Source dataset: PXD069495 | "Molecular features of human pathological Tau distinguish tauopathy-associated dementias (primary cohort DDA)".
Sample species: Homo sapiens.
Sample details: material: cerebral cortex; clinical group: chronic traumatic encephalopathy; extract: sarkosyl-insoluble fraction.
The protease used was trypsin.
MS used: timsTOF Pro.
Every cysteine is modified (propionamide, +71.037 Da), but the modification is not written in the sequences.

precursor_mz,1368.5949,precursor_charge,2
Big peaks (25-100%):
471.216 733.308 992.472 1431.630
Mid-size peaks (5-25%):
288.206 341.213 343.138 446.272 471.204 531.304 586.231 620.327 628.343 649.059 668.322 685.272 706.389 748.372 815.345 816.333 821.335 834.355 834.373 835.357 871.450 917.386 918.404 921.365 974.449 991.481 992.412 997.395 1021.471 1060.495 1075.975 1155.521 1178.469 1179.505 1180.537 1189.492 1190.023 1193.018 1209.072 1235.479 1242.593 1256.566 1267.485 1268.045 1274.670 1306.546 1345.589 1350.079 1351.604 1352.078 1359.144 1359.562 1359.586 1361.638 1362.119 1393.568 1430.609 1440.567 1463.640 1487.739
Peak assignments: 288.206 is y2; 446.272 is y4; 620.327 is y5; 748.372 is y6; 992.472 is y8; 1155.521 is y9; 1256.566 is y10; 1430.609 is y12; 1075.975 is y20++; 1190.023 is y22++; 471.204 is b4; 586.231 is b5; 733.308 is b6; 834.355 is b7; 992.412 is b9; 1178.469 is b11; 1235.479 is b12; 1306.546 is b13; 1393.568 is b14; 974.449 is y8-H2O; 816.333 is b7-H2O; 917.386 is b8-H2O; 1359.586 is prec-H2O++
Potential peptides:
1. [Acetyl]-ADEIDFTTGDAGASSTYPM[Oxidation]QCSALR (prob. 99%)
Modified residues: acetylation on the N-terminus and oxidation on M19; Chemical formula: C113H174N30O45S2; Monoisotopic mass: 2735.1691 Da; Explained intensity: 47%; Bonds covered: 17 of 24; Source protein: Eukaryotic translation initiation factor 5A-2 (EIF5A2, Q9GZV4); Residues: 2-26; Species: Homo sapiens; Measured neutral mass: 2735.175 Da; Order not shown by the fragments: A1-E3, T8-G9, D10-A11, P18-M19, S22-A23, L24-R25